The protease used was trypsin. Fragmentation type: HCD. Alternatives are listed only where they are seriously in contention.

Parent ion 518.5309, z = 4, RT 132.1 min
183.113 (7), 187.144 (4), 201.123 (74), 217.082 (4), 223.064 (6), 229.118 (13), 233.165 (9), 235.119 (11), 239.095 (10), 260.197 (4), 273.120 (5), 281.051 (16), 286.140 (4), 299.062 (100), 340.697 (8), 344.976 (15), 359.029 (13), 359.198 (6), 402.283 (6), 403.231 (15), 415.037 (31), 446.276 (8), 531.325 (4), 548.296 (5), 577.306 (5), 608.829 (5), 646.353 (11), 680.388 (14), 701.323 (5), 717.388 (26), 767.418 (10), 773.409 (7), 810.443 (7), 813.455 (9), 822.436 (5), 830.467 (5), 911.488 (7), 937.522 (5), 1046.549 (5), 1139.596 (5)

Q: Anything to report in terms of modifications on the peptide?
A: No, none to report.

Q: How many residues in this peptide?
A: Length: 18 residues.

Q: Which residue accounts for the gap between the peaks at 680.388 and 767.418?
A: Gap: 87.030 | Match: serine (S) | Residue mass: 87.032

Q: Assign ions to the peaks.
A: 201.12 [a2], 680.39 [y5], 229.12 [b2], 767.42 [y6], 446.28 [y3], 340.70 [y5^2], 773.41 [y13^2], 577.31 [y15^3], 548.30 [y14^3], 937.52 [y8], 286.14 [internal-VEG], 260.20 [y2]

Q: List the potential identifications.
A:
* DLISPHKDVEGLSPHWIK | almost certain, 99%

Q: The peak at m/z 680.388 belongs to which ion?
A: m/z 680.388 is labelled y5, which refers to the last 5 residues (PHWIK), charge 1+.

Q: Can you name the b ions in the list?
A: b2.

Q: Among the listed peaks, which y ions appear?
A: y2, y3, y5, y6, y8, y13, y14 and y15.